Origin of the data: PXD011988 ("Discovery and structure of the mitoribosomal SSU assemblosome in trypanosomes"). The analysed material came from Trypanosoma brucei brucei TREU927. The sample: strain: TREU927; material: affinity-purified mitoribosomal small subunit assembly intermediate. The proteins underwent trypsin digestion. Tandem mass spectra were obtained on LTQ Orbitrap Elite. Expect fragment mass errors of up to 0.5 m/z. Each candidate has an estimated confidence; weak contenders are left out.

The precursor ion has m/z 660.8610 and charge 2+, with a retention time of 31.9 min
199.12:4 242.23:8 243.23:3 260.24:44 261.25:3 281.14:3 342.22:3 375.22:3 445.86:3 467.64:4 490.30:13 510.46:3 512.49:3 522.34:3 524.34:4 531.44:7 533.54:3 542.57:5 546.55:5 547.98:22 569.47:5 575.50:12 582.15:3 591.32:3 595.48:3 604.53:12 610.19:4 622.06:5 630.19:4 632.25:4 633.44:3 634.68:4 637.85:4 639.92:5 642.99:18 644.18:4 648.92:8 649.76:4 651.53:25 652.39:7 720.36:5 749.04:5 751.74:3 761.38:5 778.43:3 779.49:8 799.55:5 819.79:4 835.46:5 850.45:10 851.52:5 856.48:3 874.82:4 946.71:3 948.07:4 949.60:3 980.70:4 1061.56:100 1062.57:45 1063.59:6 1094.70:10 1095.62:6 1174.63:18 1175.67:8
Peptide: LLDEATRFDLK [0.99]
Molecular formula: C59H97N15O19 | Calculated mass: 1319.7085 Da | Intensity explained: 60% | Backbone bonds with an ion: 9 of 10 | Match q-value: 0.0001 | Source protein: Pentacotripeptide-repeat region of PRORP domain-containing protein (Tb11.02.5120, Q384U4) | Position in protein: 407-417 | Organism: Trypanosoma brucei | Residues whose order the peaks leave open: T6-R7
Peak labels:
199.12 4 a2
242.23 8 y2-H2O
243.23 3 ?
260.24 44 y2
261.25 3 ?
281.14 3 ?
342.22 3 b3
375.22 3 y3
445.86 3 ?
467.64 4 ?
490.30 13 y8 2+
510.46 3 ?
512.49 3 ?
522.34 3 y4
524.34 4 b5-H2O
531.44 7 ?
533.54 3 ?
542.57 5 ?
546.55 5 ?
547.98 22 y9 2+
569.47 5 ?
575.50 12 ?
582.15 3 ?
591.32 3 ?
595.48 3 ?
604.53 12 y10 2+
610.19 4 ?
622.06 5 ?
630.19 4 ?
632.25 4 ?
633.44 3 ?
634.68 4 ?
637.85 4 ?
639.92 5 ?
642.99 18 ?
644.18 4 ?
648.92 8 ?
649.76 4 ?
651.53 25 ?
652.39 7 ?
720.36 5 ?
749.04 5 ?
751.74 3 ?
761.38 5 y6-H2O
778.43 3 ?
779.49 8 y6
799.55 5 b7
819.79 4 ?
835.46 5 ?
850.45 10 y7
851.52 5 y7 isotope
856.48 3 ?
874.82 4 ?
946.71 3 ?
948.07 4 ?
949.60 3 ?
980.70 4 ?
1061.56 100 b9
1062.57 45 b9 isotope
1063.59 6 ?
1094.70 10 y9
1095.62 6 y9 isotope
1174.63 18 b10
1175.67 8 b10 isotope